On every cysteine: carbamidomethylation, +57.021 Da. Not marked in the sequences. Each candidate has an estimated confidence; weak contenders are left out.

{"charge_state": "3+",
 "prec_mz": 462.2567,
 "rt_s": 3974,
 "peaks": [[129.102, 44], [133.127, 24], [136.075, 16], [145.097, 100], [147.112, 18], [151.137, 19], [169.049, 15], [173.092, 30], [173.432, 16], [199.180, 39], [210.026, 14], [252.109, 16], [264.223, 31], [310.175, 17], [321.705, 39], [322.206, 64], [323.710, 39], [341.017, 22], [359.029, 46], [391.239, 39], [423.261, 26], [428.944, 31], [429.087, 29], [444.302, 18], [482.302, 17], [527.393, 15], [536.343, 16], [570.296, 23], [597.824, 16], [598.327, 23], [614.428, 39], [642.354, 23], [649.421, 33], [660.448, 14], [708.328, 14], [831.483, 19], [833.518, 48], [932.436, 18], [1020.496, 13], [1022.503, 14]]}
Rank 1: TAQNHPMLVELK[+4.0251] (confidence 0.60)
Annotated peaks: a2 145.097; y7 833.518; y2 264.223; b2 173.092; y1-H2O 133.127; y10-NH3^2+ 598.327; y11^2+ 642.354; internal-PMLVE 570.296; y1 151.137; y10-H2O^2+ 597.824

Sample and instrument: Biological source: Homo sapiens. Triplex SILAC HEK293T, PP7-tagged RNA baits captured with PCP-3xFLAG on M2 FLAG beads; on-bead DTT reduction and trypsin digestion; 50 cm PepMap C18 nano-LC, 180 min gradient; Orbitrap Fusion. Sample details: strain: HEK293T; material: cells; extract: FLAG pull-down of PP7-tagged RNA. The protease here was trypsin. Instrument: Orbitrap Fusion (fragmentation by HCD).